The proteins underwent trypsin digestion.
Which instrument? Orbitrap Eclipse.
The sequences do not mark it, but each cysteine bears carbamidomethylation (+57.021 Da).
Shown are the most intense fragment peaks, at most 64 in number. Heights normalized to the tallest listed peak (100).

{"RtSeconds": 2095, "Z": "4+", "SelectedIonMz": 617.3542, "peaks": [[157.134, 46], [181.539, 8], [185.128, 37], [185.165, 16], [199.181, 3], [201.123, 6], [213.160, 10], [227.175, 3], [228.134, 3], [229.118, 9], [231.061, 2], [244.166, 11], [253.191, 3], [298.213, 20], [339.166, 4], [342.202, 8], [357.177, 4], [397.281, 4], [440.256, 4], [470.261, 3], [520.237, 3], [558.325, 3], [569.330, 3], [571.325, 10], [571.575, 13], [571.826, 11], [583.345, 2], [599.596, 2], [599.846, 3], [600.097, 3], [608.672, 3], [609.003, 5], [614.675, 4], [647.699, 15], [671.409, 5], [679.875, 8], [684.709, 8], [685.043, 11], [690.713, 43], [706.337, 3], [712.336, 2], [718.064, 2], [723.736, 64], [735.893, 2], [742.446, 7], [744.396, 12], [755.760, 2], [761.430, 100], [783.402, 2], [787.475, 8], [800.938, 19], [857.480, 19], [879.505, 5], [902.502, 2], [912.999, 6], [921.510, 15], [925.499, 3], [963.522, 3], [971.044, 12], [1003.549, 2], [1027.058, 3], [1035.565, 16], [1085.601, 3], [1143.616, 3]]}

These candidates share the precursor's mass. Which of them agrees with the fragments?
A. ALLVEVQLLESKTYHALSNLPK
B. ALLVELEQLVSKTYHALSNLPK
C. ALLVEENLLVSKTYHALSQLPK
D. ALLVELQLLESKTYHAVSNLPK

It's A: ALLVEVQLLESKTYHALSNLPK. Matching the b and y ions to the spectrum gives 22 for A, 17 for B, 10 for C and 11 for D.

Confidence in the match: near certain, 99%
Marked peaks:
244.166 y2
558.325 y5
671.409 y6
742.446 y7
879.505 y8
440.256 y8²⁺
1143.616 y10
679.875 y12²⁺
744.396 y13²⁺
800.938 y14²⁺
857.480 y15²⁺
921.510 y16²⁺
614.675 y16³⁺
971.044 y17²⁺
647.699 y17³⁺
1035.565 y18²⁺
690.713 y18³⁺
723.736 y19³⁺
761.430 y20³⁺
571.325 y20⁴⁺
599.596 y21⁴⁺
185.128 b2
298.213 b3
397.281 b4
912.999 y16-NH3²⁺
1027.058 y18-NH3²⁺
157.134 a2
185.165 internal LV-CO
199.181 internal LL-CO
201.123 internal LS
213.160 internal LV
227.175 internal LL
228.134 internal VQ
229.118 internal VE
339.166 internal EVQ-H2O
342.202 internal LVE
357.177 internal EVQ
470.261 internal EVQL
571.575 y20⁴⁺ M+1
571.826 y20⁴⁺ M+2
599.846 y21⁴⁺ M+1
600.097 y21⁴⁺ M+2